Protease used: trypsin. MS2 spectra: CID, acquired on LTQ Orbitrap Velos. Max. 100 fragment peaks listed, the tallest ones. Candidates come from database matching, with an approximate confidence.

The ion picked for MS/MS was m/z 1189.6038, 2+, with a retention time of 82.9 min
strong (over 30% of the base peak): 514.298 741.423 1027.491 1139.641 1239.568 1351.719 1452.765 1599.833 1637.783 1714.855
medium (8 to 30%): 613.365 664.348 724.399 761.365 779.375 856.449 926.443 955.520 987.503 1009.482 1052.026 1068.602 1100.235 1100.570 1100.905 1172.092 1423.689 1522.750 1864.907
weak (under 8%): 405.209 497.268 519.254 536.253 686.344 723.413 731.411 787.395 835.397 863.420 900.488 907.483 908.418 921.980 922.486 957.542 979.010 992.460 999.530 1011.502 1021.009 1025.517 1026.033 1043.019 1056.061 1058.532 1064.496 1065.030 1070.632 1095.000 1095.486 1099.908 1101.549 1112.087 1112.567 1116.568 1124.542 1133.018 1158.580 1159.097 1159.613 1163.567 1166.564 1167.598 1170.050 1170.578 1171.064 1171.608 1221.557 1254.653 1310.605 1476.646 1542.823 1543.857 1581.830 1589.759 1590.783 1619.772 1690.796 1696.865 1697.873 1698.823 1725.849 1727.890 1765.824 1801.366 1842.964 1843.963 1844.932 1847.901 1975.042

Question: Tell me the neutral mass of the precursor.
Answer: Mass (neutral) 2377.193 Da, computed as (m/z − 1.00728) × 2.

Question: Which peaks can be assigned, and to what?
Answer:
- y12, 1351.719
- y6, 741.423
- y10, 1139.641
- b8, 1027.491
- b14, 1637.783
- y14, 1599.833
- y13, 1452.765
- b10, 1239.568
- y4, 514.298
- y15, 1714.855
- b16, 1864.907
- y7, 856.449
- b7, 926.443
- y8, 955.520
- b6-H2O, 761.365
- b8-H2O, 1009.482
- b6, 779.375
- y17++, 987.503
- b5, 664.348
- b12, 1423.689
- b13, 1522.750
- y6-NH3, 724.399
- y9, 1068.602
- y18++, 1052.026
- y5, 613.365
- y6-H2O, 723.413
- b4, 536.253
- y18-H2O++, 1043.019
- b14-H2O, 1619.772
- b11, 1310.605
- y16++ isotope, 922.486
- b10-H2O, 1221.557
- y14-H2O, 1581.830
- y16++, 921.980
- y15-H2O isotope, 1697.873
- y16 isotope, 1843.963
- b3, 405.209
- b9, 1124.542
- y15-H2O, 1696.865
- y16, 1842.964
- y4-NH3, 497.268

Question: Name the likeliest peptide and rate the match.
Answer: FKEMKDFTPDAIVDQVPELR, 99%

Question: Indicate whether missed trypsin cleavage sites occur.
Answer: Cleavage did not occur after K2 and K5; the total is 2.